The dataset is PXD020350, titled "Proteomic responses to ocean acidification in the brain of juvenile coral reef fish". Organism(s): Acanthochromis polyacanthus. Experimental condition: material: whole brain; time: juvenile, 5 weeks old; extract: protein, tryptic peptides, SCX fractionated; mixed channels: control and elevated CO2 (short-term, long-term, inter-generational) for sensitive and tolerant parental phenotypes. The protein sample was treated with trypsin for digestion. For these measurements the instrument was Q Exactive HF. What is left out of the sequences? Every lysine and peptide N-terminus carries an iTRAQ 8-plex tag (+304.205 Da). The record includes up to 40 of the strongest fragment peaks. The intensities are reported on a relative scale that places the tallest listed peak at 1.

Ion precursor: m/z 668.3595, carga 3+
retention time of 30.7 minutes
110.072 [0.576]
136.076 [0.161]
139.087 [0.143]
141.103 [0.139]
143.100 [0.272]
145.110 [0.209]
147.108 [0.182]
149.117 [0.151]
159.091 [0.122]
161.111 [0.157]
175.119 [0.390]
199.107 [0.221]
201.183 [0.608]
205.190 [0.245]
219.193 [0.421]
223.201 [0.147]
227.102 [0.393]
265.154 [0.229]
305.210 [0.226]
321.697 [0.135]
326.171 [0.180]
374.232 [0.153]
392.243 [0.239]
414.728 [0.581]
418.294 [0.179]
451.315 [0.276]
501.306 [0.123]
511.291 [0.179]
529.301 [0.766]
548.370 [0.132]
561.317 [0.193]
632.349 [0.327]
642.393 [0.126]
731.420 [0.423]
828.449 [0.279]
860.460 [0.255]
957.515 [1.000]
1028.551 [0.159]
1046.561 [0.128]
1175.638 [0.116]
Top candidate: SHIADFAPEVAWVTR
Posterior probability: 99%
Elemental formula: C85[13C]7H139N24[15N]O25; Error: -0.6 ppm; Intensity explained: 66%; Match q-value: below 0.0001; Organism: Acanthochromis polyacanthus; Order not shown by the fragments: A4-D5, W12-T14
Annotated peaks:
110.072,H immonium
159.091,W immonium
175.119,y1
199.107,internal PE-CO
227.102,internal PE
265.154,b2++
305.210,whole tag
321.697,b3++
326.171,internal PEV
392.243,b1
414.728,b5++
501.306,a2
511.291,b2-H2O
529.301,b2
561.317,y4
632.349,y5
642.393,b3
731.420,y6
828.449,b5
860.460,y7
957.515,y8
1028.551,y9
1046.561,b7